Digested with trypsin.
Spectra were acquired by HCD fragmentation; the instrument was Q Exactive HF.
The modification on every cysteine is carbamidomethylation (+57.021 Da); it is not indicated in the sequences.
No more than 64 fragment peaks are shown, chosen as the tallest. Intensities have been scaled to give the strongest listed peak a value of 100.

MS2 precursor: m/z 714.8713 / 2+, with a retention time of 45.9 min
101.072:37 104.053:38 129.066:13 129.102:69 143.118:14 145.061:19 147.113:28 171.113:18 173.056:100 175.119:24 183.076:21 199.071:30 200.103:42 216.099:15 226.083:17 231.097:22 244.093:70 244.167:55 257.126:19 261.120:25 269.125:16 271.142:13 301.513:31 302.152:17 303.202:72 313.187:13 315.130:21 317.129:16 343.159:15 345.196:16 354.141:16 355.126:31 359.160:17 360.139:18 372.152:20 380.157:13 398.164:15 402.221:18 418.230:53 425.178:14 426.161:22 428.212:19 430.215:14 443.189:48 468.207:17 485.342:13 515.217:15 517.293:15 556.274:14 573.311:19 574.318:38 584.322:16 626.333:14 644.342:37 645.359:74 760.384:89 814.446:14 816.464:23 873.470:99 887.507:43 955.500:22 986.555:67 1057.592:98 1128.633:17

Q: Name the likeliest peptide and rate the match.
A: {"DGAQALIDAGVDGVK": "99%"}

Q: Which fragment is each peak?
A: imm Q 101.07 | internal GA 129.07 | y1-H2O 129.10 | a2 145.06 | y1 147.11 | b2 173.06 | internal AQ 200.10 | a3 216.10 | b3-H2O 226.08 | b3 244.09 | internal GAQ 257.13 | internal AQA 271.14 | y3 303.20 | internal QAL 313.19 | internal DAGV 343.16 | b4-H2O 354.14 | b4-NH3 355.13 | b4 372.15 | y4 418.23 | b5-H2O 425.18 | b5-NH3 426.16 | b5 443.19 | y5 517.29 | b6 556.27 | y6 574.32 | y12-H2O²⁺ 584.32 | y7 645.36 | y8 760.38 | y9 873.47 | y10 986.56 | y11 1057.59